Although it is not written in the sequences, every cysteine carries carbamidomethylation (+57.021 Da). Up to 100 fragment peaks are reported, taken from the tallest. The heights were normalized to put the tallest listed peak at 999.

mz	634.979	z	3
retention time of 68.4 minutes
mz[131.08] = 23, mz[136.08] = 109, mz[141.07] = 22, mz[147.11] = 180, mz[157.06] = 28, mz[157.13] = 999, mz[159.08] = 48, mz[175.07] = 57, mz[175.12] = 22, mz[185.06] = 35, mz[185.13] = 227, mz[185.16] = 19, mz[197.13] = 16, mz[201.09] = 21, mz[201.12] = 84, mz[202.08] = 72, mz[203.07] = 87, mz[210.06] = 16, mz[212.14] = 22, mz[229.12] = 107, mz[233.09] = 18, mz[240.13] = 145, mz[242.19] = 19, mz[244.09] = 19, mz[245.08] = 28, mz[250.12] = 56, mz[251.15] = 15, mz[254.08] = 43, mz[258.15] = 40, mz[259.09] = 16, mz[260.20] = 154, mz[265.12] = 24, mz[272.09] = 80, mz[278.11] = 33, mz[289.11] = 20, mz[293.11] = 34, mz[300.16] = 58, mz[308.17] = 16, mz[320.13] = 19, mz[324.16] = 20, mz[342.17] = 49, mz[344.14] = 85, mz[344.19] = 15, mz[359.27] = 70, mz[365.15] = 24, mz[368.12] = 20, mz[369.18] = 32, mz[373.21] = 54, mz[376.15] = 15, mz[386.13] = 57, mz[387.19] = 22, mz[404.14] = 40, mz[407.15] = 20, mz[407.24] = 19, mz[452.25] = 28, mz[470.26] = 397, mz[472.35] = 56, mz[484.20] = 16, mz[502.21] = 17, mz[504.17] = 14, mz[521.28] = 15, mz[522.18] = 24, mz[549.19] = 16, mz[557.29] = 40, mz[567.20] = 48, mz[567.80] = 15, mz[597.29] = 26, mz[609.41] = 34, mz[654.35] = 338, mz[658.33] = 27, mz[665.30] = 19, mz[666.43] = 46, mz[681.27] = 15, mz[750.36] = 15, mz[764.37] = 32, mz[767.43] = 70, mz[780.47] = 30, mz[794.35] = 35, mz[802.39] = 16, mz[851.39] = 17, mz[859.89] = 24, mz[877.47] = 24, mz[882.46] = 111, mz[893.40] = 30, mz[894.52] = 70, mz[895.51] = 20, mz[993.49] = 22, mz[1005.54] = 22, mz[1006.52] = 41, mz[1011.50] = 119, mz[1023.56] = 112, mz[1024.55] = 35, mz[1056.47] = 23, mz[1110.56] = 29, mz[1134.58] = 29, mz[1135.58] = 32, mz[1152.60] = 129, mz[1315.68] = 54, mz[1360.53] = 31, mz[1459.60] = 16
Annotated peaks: 147.11 (y_1 +K), 260.20 (y_2 +I), 359.27 (y_3 +V), 472.35 (y_4 +L), 609.41 (y_5 +H), 666.43 (y_6 +G), 780.47 (y_7 +N), 894.52 (y_8 +N), 1023.56 (y_9 +E), 1152.60 (y_10 +E), 658.33 (y_11 2+ +Y), 802.39 (y_14 2+ +SSN), 859.89 (y_15 2+ +D), 185.13 (b_2 +AI), 300.16 (b_3 +D), 387.19 (b_4 +S), 242.19 (y_2-H2O), 1005.54 (y_9-H2O), 1134.58 (y_10-H2O), 1135.58 (y_10-NH3), 567.80 (y_10-H2O 2+), 750.36 (y_13-NH3 2+), 851.39 (y_15-NH3 2+), 369.18 (b_4-H2O), 157.13 (a_2), 157.06 (int. SS-H2O), 175.07 (int. SS), 185.06 (int. DS-H2O), 201.12 (int. ID-CO), 202.08 (int. SN), 203.07 (int. DS), 229.12 (int. ID), 244.09 (int. EN), 250.12 (int. NY-CO), 251.15 (int. HL), 259.09 (int. EE), 265.12 (int. YE-CO), 278.11 (int. NY), 289.11 (int. SSN), 293.11 (int. YE), 365.15 (int. SNY), 404.14 (int. DSSN), 407.15 (int. NYE), 407.24 (int. GHLV), 136.08 (Y immonium)
Peptide call: AIDSSNYEENNGHLVIK
Probability: 99%
Share of listed intensity explained: 56%
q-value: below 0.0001
Source protein: Cuticle protein (CELE_E04F6.8, Q19063)
Taxon: Caenorhabditis elegans
Measured neutral mass: 1901.915 Da
Order not fixed by the main ion series: A1-I2, S5-N6
Likely also present: GTVEDLPSPPEK, charge 2, m/z 634.82; its peaks: 159.08 (b_2), 258.15 (b_3), 373.21 (y_3), 470.26 (y_4), 502.21 (b_5), 557.29 (y_5), 654.35 (y_6), 767.43 (y_7), 882.46 (y_8), 993.49 (b_10), 1011.50 (y_9)

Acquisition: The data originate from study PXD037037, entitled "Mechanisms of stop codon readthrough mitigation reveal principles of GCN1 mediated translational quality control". The study's record names Caenorhabditis elegans and Homo sapiens. enzyme=trypsin. Instrument: Q Exactive HF, HCD.